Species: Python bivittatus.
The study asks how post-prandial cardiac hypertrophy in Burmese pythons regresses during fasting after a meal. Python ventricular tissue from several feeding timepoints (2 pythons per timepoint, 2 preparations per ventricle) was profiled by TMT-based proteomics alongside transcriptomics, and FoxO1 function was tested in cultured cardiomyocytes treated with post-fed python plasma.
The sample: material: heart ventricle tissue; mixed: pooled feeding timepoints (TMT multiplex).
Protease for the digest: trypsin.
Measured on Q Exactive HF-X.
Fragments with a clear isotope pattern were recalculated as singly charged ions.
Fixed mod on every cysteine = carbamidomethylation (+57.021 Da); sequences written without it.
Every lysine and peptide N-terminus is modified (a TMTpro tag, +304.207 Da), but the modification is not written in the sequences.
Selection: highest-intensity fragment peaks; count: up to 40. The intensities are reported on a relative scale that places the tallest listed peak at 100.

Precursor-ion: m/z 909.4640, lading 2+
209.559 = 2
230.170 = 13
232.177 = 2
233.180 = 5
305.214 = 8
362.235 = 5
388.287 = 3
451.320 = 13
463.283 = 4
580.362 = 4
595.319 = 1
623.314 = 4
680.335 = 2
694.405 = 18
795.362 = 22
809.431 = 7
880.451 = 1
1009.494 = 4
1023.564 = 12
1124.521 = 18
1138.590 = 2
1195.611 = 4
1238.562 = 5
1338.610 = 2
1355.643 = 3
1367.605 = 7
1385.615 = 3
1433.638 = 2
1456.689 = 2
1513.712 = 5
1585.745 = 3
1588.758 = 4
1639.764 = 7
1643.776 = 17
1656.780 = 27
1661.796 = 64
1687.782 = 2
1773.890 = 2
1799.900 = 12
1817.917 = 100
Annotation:
  305.214 cleaved tag
  362.235 b1
  451.320 y1
  463.283 b2
  580.362 y2
  595.319 a3
  623.314 b3
  680.335 b4
  694.405 y3
  795.362 b5
  809.431 y4
  1009.494 b7
  1023.564 y6
  1124.521 b8
  1138.590 y7
  1195.611 y8
  1238.562 b9
  1338.610 y9-NH3
  1355.643 y9
  1367.605 b10
  1456.689 y10
  1817.917 prec
Assignment: GTCGDLTN[+0.9840]NEK
How sure: very strong, 99%
Modified residues: deamidation on N8
Elemental formula: C62[13C]14H126N16[15N]4O28S
Calculated monoisotopic mass: 1816.9122 Da
Explained intensity: 59%
From protein: Myosin-binding protein C, cardiac-type (LOC103059827, A0A9F2QZM3)
Residues: 18-28
Taxon: Python bivittatus
Residues the ladder does not order: L6-T7